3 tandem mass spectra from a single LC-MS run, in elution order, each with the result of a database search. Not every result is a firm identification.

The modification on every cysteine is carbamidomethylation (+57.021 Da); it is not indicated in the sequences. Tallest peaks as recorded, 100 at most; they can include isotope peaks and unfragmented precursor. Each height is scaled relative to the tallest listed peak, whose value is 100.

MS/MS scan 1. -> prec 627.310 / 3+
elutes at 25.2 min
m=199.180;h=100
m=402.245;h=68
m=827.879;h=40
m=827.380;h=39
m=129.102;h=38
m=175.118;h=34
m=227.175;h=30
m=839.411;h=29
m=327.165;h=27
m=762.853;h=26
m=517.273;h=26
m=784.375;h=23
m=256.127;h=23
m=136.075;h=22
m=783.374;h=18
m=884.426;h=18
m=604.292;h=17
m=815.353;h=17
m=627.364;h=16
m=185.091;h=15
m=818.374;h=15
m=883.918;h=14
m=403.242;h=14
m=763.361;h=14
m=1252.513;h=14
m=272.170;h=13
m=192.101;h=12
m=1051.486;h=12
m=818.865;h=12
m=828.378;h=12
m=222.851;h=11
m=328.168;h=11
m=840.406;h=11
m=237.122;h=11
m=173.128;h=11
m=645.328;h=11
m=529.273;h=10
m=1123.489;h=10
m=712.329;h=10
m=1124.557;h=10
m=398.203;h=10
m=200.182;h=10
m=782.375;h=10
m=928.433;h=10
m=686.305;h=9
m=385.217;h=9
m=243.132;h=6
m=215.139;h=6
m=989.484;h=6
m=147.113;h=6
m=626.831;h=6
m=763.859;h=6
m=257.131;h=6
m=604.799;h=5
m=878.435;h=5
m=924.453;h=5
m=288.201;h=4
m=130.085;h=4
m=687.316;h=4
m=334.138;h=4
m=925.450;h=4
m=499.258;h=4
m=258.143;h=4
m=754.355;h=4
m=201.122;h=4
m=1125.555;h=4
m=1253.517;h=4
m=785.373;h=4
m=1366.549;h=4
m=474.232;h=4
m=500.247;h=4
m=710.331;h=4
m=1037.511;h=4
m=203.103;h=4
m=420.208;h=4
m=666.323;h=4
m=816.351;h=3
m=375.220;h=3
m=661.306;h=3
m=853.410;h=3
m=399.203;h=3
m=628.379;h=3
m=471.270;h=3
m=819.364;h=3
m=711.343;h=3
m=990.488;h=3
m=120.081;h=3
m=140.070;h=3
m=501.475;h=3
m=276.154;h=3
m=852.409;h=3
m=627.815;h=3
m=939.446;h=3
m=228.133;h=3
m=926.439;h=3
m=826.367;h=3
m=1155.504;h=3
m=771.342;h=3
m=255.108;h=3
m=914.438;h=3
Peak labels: no ion series assigned
Candidates, best first: not identified

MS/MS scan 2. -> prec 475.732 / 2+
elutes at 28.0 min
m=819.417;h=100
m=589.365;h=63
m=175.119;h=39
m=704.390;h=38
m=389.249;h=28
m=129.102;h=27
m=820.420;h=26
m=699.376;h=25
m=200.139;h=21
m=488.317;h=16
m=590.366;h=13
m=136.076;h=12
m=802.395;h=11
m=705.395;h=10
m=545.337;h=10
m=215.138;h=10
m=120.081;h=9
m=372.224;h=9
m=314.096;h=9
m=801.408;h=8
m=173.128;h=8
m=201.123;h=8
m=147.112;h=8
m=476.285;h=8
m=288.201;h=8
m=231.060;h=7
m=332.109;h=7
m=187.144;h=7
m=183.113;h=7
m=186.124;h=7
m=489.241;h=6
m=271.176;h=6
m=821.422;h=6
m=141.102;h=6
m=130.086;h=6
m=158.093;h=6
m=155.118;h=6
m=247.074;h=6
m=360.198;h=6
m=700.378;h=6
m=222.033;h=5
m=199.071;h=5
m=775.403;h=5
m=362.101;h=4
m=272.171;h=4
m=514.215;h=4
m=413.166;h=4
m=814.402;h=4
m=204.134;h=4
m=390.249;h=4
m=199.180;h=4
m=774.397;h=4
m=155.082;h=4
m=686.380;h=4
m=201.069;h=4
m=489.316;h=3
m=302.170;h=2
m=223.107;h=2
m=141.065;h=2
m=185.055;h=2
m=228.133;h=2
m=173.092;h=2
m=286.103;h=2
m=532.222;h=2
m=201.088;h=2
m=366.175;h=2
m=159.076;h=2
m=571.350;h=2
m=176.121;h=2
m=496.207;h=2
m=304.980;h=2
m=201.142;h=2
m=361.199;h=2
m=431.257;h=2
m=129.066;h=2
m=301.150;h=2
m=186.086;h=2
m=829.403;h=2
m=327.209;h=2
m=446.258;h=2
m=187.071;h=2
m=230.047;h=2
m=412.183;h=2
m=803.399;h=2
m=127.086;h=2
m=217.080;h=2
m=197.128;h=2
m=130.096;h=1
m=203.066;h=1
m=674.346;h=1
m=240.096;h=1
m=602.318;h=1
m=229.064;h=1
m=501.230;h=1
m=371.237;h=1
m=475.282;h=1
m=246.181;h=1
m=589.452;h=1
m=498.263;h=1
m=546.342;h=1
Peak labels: y1-H2O at 129.102; y1-NH3 at 130.086; y1 at 147.112; y2-H2O at 186.124; y2 at 204.134; b2-H2O at 229.064; b2 at 247.074; b3 at 362.101; y4-H2O at 372.224; y6-H2O at 571.350; y6 at 589.365; y6 isotope at 590.366; y7-H2O at 686.380; y7 at 704.390; y7 isotope at 705.395; y8-H2O at 801.408; y8-NH3 at 802.395; y8-NH3 isotope at 803.399; y8 at 819.417; y8 isotope at 820.420; y8 2nd isotope at 821.422
Candidates, best first:
1. MDDKASVGK [75%]
Likely also present: NIAEGKDPLEGQR (3+, m/z 476.25): y1 at 175.119; b2 at 228.133; y3 at 360.198; y4 at 489.241; y6 at 699.376; y7 at 814.402

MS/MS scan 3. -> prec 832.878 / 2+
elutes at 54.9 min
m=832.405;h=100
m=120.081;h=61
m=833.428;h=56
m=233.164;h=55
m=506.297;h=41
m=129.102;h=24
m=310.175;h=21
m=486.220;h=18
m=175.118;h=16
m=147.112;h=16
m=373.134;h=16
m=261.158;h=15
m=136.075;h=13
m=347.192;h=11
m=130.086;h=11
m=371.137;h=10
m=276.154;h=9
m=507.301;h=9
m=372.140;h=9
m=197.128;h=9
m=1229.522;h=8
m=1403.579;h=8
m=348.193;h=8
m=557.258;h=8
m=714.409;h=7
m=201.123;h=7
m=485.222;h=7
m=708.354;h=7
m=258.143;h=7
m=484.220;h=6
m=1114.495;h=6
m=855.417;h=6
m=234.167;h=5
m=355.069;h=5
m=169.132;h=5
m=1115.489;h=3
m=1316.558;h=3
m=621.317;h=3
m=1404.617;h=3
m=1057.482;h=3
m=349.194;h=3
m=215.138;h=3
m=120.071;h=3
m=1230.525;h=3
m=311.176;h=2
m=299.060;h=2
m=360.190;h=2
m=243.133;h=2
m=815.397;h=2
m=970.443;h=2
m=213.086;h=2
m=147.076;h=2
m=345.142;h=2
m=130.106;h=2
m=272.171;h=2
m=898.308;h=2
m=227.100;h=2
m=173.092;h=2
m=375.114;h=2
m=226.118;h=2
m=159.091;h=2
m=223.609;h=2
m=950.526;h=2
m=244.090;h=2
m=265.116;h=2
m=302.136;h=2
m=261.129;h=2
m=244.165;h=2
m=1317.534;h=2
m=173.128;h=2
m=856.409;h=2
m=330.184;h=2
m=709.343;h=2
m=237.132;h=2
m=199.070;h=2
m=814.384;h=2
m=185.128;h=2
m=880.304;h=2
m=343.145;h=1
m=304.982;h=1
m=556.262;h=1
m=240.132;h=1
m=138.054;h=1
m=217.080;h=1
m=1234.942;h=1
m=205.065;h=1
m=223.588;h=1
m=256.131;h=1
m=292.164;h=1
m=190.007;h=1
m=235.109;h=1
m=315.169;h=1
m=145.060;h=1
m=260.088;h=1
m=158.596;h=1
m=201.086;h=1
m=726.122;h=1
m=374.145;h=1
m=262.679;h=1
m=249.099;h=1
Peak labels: no ion series assigned
Candidates, best first: unassigned

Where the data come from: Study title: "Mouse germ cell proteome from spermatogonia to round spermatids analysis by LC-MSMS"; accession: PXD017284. The biological source of the sample is Mus musculus. Sample conditions: material: male germ cells; fraction: fraction 1. Peptides were produced with trypsin as the protease. Spectra from Q Exactive HF, fragmentation method HCD.